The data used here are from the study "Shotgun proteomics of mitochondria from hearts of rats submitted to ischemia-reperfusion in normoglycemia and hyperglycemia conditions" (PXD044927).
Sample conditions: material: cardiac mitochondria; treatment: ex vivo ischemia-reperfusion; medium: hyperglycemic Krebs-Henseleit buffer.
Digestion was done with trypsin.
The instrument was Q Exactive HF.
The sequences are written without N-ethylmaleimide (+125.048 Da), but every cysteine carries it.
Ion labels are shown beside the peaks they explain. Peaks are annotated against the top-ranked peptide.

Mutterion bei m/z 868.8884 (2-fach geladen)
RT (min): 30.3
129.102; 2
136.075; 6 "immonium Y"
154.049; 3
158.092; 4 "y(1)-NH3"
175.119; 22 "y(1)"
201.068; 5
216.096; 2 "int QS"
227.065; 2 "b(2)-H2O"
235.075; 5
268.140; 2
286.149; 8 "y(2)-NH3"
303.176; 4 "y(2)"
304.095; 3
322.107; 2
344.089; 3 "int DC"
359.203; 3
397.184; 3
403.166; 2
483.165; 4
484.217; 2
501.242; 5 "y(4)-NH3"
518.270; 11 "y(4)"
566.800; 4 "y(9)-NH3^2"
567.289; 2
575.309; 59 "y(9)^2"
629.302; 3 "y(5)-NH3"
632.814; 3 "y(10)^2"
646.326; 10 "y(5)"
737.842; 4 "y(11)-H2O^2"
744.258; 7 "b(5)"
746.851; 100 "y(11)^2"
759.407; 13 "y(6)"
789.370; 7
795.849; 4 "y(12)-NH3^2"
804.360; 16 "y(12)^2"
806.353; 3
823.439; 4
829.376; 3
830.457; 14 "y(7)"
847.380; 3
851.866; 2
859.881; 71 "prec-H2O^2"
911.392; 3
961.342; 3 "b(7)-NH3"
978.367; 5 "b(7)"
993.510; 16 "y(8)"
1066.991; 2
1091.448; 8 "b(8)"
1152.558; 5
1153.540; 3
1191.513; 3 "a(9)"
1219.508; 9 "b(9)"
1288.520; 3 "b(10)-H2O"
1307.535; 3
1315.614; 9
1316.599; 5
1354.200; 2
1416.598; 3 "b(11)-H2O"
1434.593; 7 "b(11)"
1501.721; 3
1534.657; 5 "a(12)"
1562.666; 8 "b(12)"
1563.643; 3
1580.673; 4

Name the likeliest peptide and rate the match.
EDCDRYALQSQQR [99%]